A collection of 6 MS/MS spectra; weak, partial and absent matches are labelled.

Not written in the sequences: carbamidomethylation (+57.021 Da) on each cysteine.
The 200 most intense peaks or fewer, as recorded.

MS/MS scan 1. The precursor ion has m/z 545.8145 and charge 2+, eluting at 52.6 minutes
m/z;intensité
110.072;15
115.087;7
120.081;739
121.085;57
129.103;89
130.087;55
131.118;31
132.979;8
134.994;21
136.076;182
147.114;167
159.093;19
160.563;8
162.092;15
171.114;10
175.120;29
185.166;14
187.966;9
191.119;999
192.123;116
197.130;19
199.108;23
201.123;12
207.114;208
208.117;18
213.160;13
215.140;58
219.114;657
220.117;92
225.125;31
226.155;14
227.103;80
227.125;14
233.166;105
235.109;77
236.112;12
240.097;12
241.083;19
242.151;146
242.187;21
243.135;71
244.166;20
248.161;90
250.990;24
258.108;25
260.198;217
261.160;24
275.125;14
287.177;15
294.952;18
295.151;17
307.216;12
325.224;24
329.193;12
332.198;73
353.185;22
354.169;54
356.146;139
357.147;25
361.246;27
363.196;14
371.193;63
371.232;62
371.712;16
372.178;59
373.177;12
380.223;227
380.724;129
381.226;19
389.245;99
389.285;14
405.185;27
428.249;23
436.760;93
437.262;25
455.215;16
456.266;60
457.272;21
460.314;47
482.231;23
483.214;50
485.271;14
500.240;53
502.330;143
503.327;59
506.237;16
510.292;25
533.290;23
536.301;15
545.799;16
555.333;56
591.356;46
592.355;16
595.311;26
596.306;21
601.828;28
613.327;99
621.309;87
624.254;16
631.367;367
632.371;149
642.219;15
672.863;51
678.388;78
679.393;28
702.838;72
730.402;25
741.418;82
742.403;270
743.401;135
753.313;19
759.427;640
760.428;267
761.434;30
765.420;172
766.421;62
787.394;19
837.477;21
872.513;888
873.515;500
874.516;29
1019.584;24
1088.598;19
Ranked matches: {"AFLQELELK": 0.99}
Modifications: none | Protein: CCN family member 3 (CCN3, P48745)
What each peak is:
- a2, 191.119
- y7, 872.513
- Imm-F, 120.081
- b2, 219.114
- y6, 759.427
- y7 13C, 873.515
- y5, 631.367
- y6-NH3, 742.403
- y6 13C, 760.428
- y2, 260.198
- y1, 147.114
- y5 13C, 632.371
- internal LQ, 242.151
- y4, 502.330
- y6-NH3 13C, 743.401
- a2 13C, 192.123
- internal FL-CO, 233.166
- y3, 389.245
- y7++, 436.760
- b2 13C, 220.117
- y1-H2O, 129.103
- y6-H2O, 741.418
- b3, 332.198
- internal EL, 243.135
- internal LQE, 371.193
- y3-H2O, 371.232
- internal ELE, 372.178
- internal EL-CO, 215.140
- Imm-F 13C, 121.085
- y1-NH3, 130.087
- internal ELE-H2O, 354.169
- internal QELE, 500.240
- internal EL-H2O, 225.125
- y6 13C2, 761.434
- y7 13C2, 874.516
- internal QE, 258.108
- y8++, 510.292
- y7++ 13C, 437.262
- y8, 1019.584
- internal FL, 261.160
- y7-NH3++, 428.249
- internal LQE-H2O, 353.185
- y2-H2O, 242.187
- internal QE-H2O, 240.097

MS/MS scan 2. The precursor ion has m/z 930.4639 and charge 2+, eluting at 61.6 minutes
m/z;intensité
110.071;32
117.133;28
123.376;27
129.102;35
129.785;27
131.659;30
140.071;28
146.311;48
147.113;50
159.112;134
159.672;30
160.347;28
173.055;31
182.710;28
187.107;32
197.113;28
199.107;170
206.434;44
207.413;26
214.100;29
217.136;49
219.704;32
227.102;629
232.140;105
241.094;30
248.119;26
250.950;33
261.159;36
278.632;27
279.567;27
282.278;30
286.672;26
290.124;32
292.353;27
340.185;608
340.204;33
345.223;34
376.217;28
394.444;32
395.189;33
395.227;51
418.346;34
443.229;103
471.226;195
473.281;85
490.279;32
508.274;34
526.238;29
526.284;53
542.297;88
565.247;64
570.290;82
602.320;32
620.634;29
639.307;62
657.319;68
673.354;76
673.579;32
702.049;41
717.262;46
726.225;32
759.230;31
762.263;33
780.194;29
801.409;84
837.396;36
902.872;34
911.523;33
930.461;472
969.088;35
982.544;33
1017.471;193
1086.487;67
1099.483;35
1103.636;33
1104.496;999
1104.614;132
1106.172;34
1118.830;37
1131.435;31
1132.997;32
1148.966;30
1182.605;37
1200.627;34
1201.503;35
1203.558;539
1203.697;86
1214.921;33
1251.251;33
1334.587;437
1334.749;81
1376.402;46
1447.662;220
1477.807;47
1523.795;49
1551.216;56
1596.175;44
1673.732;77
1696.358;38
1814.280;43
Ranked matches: {"SVPELMVSSEQAEQLGR": 0.90}
Modifications: none | Protein: RNA polymerase II subunit A C-terminal domain phosphatase (CTDP1, Q9Y5B0)
What each peak is:
- parent++, 930.461
- y9, 1017.471
- a2, 159.112
- y2, 232.140
- y4, 473.281
- y7, 801.409
- y6, 673.354
- b6, 657.319
- b6-H2O, 639.307
- b5, 526.284
- y15++, 837.396
- y3, 345.223
- b5-H2O, 508.274
- b4-H2O, 395.189
- b2, 187.107
- y5, 602.320

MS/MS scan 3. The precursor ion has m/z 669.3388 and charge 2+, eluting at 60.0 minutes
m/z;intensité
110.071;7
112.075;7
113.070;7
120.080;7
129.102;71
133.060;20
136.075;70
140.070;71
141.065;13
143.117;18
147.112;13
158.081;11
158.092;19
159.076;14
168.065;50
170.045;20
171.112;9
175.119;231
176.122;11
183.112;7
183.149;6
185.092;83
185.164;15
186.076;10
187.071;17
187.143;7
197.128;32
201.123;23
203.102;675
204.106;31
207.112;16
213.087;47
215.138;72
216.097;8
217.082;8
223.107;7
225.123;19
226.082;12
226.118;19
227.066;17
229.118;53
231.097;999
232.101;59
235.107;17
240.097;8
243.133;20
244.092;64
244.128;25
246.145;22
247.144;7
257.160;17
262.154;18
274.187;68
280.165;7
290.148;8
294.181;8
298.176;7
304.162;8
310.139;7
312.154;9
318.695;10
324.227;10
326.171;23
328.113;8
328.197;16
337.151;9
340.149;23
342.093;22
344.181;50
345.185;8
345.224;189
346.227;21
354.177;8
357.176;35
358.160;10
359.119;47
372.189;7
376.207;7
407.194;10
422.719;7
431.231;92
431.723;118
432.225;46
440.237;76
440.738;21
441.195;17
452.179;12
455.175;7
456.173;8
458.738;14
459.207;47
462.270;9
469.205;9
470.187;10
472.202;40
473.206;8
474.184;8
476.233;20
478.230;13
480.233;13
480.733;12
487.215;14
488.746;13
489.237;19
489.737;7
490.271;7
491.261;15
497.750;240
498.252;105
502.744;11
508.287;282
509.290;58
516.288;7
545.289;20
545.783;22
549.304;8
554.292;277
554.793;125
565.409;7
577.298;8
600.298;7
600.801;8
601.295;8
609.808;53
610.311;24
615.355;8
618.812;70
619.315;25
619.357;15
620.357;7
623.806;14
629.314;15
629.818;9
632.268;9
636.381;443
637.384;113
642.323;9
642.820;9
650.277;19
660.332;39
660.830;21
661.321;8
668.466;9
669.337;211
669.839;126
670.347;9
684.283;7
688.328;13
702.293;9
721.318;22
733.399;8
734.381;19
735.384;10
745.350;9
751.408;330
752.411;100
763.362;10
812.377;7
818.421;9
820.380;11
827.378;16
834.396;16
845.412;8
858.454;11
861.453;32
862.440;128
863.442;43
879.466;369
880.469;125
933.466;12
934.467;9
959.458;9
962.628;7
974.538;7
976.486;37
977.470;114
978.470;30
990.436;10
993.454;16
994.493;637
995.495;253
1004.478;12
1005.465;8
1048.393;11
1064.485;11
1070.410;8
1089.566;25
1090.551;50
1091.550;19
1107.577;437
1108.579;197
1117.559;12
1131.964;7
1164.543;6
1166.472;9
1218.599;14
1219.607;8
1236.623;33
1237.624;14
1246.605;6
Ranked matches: {"TEIDQDKYAVR": 0.99}
Modifications: none | Protein: Filamin-A (FLNA, P21333)
What each peak is:
- b2, 231.097
- a2, 203.102
- y8, 994.493
- y5, 636.381
- y9, 1107.577
- y7, 879.466
- y6, 751.408
- y4, 508.287
- y9++, 554.292
- y8 13C, 995.495
- y8++, 497.750
- y1, 175.119
- parent++, 669.337
- y9 13C, 1108.579
- y3, 345.224
- y7-NH3, 862.440
- parent++ 13C, 669.839
- y9++ 13C, 554.793
- y7 13C, 880.469
- y7-NH3++, 431.723
- y8-NH3, 977.470
- y5 13C, 637.384
- y8++ 13C, 498.252
- y6 13C, 752.411
- y7-H2O++, 431.231
- y7++, 440.237
- internal EI-CO, 215.138
- Imm-Y, 136.075
- y10++, 618.812
- y2, 274.187
- internal DQ, 244.092
- b2 13C, 232.101
- y4 13C, 509.290
- internal ID, 229.118
- y10-H2O++, 609.808
- y9-NH3, 1090.551
- b3, 344.181
- internal DQD, 359.119
- b4, 459.207
- b2-H2O, 213.087
- y7-NH3++ 13C, 432.225
- y7-NH3 13C, 863.442
- internal IDQD, 472.202
- parent-H2O++, 660.332
- y8-H2O, 976.486
- internal IDQ, 357.176
- y10, 1236.623
- y7-H2O, 861.453
- a2 13C, 204.106
- y8-NH3 13C, 978.470
- y10++ 13C, 619.315
- internal DK, 244.128
- y9-H2O, 1089.566
- y10-H2O++ 13C, 610.311
- internal EID-H2O, 340.149
- internal ID-CO, 201.123
- b3-H2O, 326.171
- y9-NH3++, 545.783
- y7++ 13C, 440.738
- y3 13C, 346.227
- parent-H2O++ 13C, 660.830
- y9-H2O++, 545.289
- internal EI, 243.133
- internal EI-H2O, 225.123
- y6-NH3, 734.381
- y1-NH3, 158.092
- y8-NH3++, 489.237
- y9-NH3 13C, 1091.550
- internal AV-CO, 143.117
- internal YA, 235.107
- y2-NH3, 257.160
- b4-H2O, 441.195
- b8, 993.454
- y3-NH3, 328.197
- internal YA-CO, 207.112
- y4-NH3, 491.261
- y5-NH3, 619.357
- internal DQDK, 487.215
- y10-H2O, 1218.599
- y10 13C, 1237.624
- y8-H2O++, 488.746
- internal DKYA, 478.230
- b9, 1064.485
- y1 13C, 176.122
- internal EID, 358.160
- y6-NH3 13C, 735.384
- y5++, 318.695
- internal DKY, 407.194
- internal KYAV, 462.270
- b6, 702.293
- internal AV, 171.112
- y6-H2O, 733.399
- internal IDQD 13C, 473.206
- y10-H2O 13C, 1219.607
- b3 13C, 345.185
- internal DQ-CO, 216.097
- internal QDK, 372.189
- b7-H2O, 812.377
- y6++, 376.207
- y8-NH3++ 13C, 489.737
- y5-NH3 13C, 620.357
- b6-H2O, 684.283

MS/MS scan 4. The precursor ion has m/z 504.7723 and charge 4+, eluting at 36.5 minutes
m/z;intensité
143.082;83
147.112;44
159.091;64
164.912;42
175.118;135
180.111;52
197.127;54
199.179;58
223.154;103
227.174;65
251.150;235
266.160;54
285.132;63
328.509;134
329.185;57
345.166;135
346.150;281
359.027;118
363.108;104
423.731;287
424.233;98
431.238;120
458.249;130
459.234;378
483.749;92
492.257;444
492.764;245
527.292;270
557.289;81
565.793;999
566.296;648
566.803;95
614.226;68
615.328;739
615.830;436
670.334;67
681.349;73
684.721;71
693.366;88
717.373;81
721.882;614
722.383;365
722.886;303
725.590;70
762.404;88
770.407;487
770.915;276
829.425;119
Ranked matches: {"QPHLPGGVVFHYRPGPTR selected as M+1": 0.90}
Modifications: none | Protein: Aggrecan core protein (ACAN, P16112)
What each peak is:
- y9++, 565.793
- y10++, 615.328
- y9++ 13C, 566.296
- y13++, 721.882
- y14++, 770.407
- y8++, 492.257
- y10++ 13C, 615.830
- b4-NH3, 459.234
- y13++ 13C, 722.383
- y13++ 13C2, 722.886
- y7++, 423.731
- b3-NH3, 346.150
- y14++ 13C, 770.915
- y5, 527.292
- internal HL, 251.150
- b3-H2O, 345.166
- y1, 175.118
- y8+++, 328.509
- b4-H2O, 458.249
- y7-NH3, 829.425
- internal HL-CO, 223.154
- y7++ 13C, 424.233
- y9++ 13C2, 566.803
- y8-NH3++, 483.749
- y12++, 693.366
- b7-NH3, 670.334
- internal FH, 285.132

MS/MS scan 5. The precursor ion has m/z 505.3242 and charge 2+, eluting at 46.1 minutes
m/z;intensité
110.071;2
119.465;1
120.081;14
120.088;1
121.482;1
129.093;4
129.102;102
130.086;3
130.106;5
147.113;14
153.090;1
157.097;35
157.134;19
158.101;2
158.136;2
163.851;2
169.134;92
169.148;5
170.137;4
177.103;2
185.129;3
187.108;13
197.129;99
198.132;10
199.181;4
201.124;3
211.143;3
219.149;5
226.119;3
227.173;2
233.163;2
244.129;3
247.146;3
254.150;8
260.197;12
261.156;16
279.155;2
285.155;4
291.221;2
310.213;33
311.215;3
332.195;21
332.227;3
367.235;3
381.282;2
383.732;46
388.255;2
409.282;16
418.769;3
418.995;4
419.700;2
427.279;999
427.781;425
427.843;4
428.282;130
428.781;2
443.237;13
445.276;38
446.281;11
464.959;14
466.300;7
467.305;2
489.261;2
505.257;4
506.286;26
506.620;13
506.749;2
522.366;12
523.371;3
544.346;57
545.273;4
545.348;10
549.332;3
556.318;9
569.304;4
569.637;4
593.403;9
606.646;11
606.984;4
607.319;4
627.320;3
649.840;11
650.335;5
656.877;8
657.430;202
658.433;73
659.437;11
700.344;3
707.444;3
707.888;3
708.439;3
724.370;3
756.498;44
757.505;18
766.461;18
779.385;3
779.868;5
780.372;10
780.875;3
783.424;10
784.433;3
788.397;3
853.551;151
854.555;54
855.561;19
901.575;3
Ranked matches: {"GVPVLVLANK": 0.99}
Modifications: none
What each peak is:
- y8++, 427.279
- y8++ 13C, 427.781
- y6, 657.430
- y8, 853.551
- y8++ 13C2, 428.282
- a2, 129.102
- internal VP, 197.129
- internal VP-CO, 169.134
- y6 13C, 658.433
- y5, 544.346
- y8 13C, 854.555
- y7, 756.498
- y4, 445.276
- b2, 157.097
- internal PVL, 310.213
- y3, 332.195
- internal LA-CO, 157.134
- y8 13C2, 855.561
- y7 13C, 757.505
- internal VPVL, 409.282
- y2, 261.156
- y1, 147.113
- internal PVLVL, 522.366
- y6 13C2, 659.437
- y4 13C, 446.281
- internal VP 13C, 198.132
- y5 13C, 545.348
- internal PVLVLA, 593.403
- b3, 254.150
- b5, 466.300
- a2 13C, 130.106
- internal VP-CO 13C, 170.137
- internal PVLVL 13C, 523.371
- internal PVL 13C, 311.215
- y1-NH3, 130.086
- y2-NH3, 244.129
- y8-NH3++, 418.769
- internal LA, 185.129
- b5 13C, 467.305
- y8++ 13C3, 428.781
- internal LA-CO 13C, 158.136
- b2 13C, 158.101

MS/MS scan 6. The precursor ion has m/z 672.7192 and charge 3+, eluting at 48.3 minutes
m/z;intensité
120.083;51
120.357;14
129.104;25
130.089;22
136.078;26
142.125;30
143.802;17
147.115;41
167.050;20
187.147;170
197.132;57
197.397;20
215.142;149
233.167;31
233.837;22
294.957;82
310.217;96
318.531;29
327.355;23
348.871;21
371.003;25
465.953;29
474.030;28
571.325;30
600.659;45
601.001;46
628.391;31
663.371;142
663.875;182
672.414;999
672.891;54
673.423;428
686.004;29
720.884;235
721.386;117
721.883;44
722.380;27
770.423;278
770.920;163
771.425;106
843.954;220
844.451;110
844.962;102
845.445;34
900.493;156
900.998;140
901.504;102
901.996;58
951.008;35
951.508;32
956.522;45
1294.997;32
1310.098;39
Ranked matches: {"DTIFVRRVYLKIYDSK": 0.60}
What each peak is:
- Imm-F, 120.083
- y1, 147.115
- Imm-Y, 136.078
- y1-H2O, 129.104

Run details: This one is from Homo sapiens. Fragmentation was carried out by HCD.